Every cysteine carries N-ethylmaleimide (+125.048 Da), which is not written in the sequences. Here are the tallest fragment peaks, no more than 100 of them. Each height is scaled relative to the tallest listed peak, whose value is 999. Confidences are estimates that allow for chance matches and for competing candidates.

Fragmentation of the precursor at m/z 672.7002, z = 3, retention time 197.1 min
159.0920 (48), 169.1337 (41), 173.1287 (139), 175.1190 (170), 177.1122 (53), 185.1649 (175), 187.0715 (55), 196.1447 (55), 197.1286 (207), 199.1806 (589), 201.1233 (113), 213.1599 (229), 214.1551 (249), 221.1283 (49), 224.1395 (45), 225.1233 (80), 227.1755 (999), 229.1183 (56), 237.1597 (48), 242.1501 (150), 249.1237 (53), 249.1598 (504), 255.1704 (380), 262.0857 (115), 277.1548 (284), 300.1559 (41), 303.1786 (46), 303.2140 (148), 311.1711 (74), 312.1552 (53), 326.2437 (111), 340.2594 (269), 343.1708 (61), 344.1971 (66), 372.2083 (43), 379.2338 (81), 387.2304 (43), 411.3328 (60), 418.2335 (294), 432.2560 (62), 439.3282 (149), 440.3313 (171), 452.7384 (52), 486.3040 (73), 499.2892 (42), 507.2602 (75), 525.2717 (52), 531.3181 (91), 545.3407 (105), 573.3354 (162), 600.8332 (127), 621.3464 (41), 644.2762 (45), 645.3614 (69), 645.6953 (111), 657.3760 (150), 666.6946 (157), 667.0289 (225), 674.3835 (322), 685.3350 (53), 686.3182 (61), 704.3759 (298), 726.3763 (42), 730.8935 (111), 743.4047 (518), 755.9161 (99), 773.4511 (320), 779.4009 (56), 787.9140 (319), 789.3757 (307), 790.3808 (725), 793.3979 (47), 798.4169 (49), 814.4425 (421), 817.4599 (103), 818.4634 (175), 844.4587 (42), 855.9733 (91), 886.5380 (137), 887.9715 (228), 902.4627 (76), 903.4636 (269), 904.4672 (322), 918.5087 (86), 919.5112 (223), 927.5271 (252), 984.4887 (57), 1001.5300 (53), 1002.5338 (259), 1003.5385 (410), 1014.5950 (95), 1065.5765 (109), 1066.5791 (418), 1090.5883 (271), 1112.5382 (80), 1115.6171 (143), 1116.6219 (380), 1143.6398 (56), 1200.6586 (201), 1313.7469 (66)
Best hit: QLSINM[Oxidation]LGEQLVELEKR [very strong]
Precursor mass error: +3.3 ppm; Intensity explained: 26%; Backbone bonds with an ion: 15 of 16; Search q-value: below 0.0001; From protein: Golgi microtubule-associated protein, isoform D (Gmap, A0A4D6K5M0); Protein positions: 385-401; Organism: Drosophila melanogaster; Measured neutral mass: 2015.079 Da; Residues the ladder does not order: Q1-L2
Identified fragments: y1 (175.1190), y2 (303.2140), y3 (432.2560), y4 (545.3407), y5 (674.3835), y6 (773.4511), y6^2 (387.2304), y7 (886.5380), y8 (1014.5950), y9 (1143.6398), y10 (1200.6586), y10^2 (600.8332), y11 (1313.7469), y11^2 (657.3760), y12^2 (730.8935), y13^2 (787.9140), y14^2 (844.4587), y15^2 (887.9715), b2 (242.1501), y8-NH3^2 (499.2892), y13-CH4SO^2 (755.9161), y13-NH3^2 (779.4009), y15-CH4SO^2 (855.9733), b2-H2O (224.1395), b2-NH3 (225.1233), b3-H2O (311.1711), b3-NH3 (312.1552), b6-H2O (685.3350), b6-NH3 (686.3182), b7-H2O (798.4169), b9-H2O (984.4887), b10-H2O (1112.5382), a2 (214.1551), prec-H2O^3 (666.6946), prec-NH3^3 (667.0289), internal-LGE (300.1559)

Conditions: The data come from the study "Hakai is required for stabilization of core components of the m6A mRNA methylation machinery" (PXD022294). Material from Drosophila melanogaster was analysed. Sample conditions: strain: S2R+; material: cells; genotype: control knockdown (lacZ dsRNA). The proteins underwent trypsin digestion. For these measurements the instrument was Q Exactive Plus and fragmentation was done by HCD.